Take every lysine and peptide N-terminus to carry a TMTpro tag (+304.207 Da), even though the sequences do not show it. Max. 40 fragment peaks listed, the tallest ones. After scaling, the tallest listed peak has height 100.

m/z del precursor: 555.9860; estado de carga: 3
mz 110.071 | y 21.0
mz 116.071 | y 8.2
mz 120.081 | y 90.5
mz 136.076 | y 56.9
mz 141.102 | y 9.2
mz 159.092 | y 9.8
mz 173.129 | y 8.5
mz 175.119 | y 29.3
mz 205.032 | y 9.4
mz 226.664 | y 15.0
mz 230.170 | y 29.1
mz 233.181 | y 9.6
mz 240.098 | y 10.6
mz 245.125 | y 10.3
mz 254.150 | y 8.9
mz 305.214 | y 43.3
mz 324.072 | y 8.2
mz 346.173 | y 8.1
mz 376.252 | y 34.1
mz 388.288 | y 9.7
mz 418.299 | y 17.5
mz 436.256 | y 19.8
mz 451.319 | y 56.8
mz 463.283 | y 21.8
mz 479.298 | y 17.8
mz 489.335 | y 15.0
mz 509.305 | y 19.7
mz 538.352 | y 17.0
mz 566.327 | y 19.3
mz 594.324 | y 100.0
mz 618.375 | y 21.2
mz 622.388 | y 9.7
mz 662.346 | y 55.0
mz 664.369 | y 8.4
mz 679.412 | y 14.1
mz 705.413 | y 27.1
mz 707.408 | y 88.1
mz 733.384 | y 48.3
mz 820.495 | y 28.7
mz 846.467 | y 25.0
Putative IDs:
#1 TGMILLAGEITSR - high
Chemical formula: C66[13C]7H129N17[15N]2O22S
Mass error: -5.6 ppm
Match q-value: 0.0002
Protein: S-adenosylmethionine synthase isoform type-2 (MAT2A, P31153)
Location: 62-74
Measured neutral mass: 1664.936 Da
Residues the ladder does not order: T1-G2, G8-S12
Fragment ions: 175.119: y1; 245.125: y2-NH3; 305.214: tag ion; 346.173: y3-NH3; 463.283: b2; 566.327: a3; 594.324: b3; 662.346: y6; 679.412: a4; 707.408: b4; 733.384: y7; 820.495: b5; 846.467: y8

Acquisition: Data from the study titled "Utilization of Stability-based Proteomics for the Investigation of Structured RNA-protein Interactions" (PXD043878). The sample derives from Homo sapiens. Conditions of this sample: strain: LNCaP; material: nuclear lysate. The protease here was trypsin. The instrument was Orbitrap Exploris 480, and the fragmentation method was HCD.